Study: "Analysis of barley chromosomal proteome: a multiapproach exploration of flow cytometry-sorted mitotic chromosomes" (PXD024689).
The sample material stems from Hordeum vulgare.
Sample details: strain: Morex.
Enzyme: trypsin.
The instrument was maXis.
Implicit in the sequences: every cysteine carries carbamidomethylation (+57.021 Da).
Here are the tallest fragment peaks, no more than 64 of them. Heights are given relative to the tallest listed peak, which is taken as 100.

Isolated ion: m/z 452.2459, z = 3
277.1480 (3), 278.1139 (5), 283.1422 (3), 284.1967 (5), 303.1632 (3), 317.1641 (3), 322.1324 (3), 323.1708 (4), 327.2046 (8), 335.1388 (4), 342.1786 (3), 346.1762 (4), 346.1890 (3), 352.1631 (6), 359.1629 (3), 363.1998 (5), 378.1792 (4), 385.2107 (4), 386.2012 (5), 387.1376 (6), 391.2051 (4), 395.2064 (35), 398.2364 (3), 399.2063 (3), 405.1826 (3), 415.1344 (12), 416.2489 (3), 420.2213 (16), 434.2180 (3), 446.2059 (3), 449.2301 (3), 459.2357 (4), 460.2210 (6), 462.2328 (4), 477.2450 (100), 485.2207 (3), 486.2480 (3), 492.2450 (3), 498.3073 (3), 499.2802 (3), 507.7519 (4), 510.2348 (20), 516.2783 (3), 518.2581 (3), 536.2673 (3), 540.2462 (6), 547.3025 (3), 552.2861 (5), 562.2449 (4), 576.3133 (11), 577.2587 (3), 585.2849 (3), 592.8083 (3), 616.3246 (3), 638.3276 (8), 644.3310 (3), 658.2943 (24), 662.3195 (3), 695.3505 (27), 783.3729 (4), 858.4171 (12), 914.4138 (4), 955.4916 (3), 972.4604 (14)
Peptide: VALVNYGKDYGR, 0.99
Molecular formula: C61H95N17O18 | Theoretical neutral mass: 1353.7041 Da | Explained intensity: 30% | Measured neutral mass: 1353.716 Da | Residues whose order the peaks leave open: V1-A2, Y10-R12
Fragment ions:
284.1967 b3
327.2046 int(LVN)
335.1388 int(NYG)
378.1792 y3-NH3
395.2064 y3
510.2348 y4
536.2673 y9^2
592.8083 y10^2
638.3276 y5
695.3505 y6
858.4171 y7
972.4604 y8